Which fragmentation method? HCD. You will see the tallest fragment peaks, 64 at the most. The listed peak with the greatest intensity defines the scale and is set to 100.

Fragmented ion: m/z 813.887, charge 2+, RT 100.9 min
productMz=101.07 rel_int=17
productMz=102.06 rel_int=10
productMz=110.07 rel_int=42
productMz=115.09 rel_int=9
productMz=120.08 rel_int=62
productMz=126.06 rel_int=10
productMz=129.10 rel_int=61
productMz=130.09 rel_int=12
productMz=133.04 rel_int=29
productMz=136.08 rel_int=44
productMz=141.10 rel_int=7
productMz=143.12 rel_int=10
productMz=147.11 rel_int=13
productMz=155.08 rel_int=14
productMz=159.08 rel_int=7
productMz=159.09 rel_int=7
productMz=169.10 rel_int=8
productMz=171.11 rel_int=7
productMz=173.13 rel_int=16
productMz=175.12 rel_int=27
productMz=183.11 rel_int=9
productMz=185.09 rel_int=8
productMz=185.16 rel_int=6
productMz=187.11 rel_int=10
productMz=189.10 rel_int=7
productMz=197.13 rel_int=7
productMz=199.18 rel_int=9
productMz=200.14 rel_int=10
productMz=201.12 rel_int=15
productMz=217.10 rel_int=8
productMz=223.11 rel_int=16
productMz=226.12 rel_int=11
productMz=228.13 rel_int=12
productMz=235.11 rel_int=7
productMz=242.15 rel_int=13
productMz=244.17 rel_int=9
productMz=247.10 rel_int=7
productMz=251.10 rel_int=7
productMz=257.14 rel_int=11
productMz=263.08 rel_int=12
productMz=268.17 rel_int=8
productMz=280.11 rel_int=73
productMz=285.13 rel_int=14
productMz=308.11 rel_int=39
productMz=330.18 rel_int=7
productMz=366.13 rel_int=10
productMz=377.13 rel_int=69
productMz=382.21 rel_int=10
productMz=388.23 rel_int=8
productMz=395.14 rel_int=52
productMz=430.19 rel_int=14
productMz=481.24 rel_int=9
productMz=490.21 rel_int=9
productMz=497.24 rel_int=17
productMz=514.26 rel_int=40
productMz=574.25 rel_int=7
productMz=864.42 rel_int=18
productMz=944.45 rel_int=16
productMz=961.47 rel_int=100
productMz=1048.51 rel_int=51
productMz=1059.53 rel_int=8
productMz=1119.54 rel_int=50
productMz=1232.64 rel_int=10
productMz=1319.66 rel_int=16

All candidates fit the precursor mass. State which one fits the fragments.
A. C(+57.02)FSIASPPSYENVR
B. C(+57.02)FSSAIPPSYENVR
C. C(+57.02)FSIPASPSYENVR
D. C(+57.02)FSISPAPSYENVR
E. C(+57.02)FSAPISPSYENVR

Answer: A
Count the b and y ions that match: 11 for A, 9 for B, 8 for C, 8 for D and 7 for E.

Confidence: 99%
Fragment annotation:
102.06,immonium E
120.08,immonium F
133.04,a1
136.08,immonium Y
159.08,internal-AS
173.13,internal-SI-CO
175.12,y1
183.11,internal-SI-H2O
185.09,internal-SP
201.12,internal-SI
217.10,internal-FS-H2O
223.11,internal-SY-CO
235.11,internal-FS
251.10,internal-SY
280.11,a2
308.11,b2
377.13,b3-H2O
388.23,y3
395.14,b3
481.24,y8++
490.21,b4-H2O
574.25,internal-PPSYE
864.42,y7
944.45,y8-NH3
961.47,y8
1048.51,y9
1119.54,y10
1232.64,y11
1319.66,y12